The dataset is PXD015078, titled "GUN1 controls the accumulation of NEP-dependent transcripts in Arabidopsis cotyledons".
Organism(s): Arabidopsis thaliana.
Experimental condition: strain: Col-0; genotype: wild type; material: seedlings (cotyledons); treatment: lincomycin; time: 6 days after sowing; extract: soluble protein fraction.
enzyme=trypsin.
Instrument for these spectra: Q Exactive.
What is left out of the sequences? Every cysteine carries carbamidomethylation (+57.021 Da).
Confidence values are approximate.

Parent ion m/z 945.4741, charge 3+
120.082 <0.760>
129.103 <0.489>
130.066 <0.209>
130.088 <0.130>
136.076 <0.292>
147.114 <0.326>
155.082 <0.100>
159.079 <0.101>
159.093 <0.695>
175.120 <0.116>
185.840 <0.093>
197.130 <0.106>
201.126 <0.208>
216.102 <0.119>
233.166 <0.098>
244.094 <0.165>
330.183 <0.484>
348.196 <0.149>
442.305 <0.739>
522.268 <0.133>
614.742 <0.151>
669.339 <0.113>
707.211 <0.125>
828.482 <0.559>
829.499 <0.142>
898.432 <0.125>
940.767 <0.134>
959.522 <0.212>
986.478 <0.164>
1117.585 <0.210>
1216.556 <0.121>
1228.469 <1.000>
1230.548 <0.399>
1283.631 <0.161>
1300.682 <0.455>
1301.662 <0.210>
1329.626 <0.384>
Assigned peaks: 120.082 = F immonium | 129.103 = y1-H2O | 130.088 = y1-NH3 | 147.114 = y1 | 159.093 = W immonium | 197.130 = int. PV | 201.126 = b2 | 442.305 = y4 | 522.268 = y10-NH3 2+ | 828.482 = y8 | 959.522 = y9 | 986.478 = b9 | 1117.585 = y11 | 1230.548 = b11 | 1301.662 = y13-H2O | 1329.626 = b12
Match: ISLSEFHTADEVWTTGTMGELSPVVK 0.90
Elemental formula: C126H196N30O42S | Monoisotopic mass: 2833.3844 Da | Share of listed intensity explained: 56% | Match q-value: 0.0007 | Precursor neutral mass: 2833.400 Da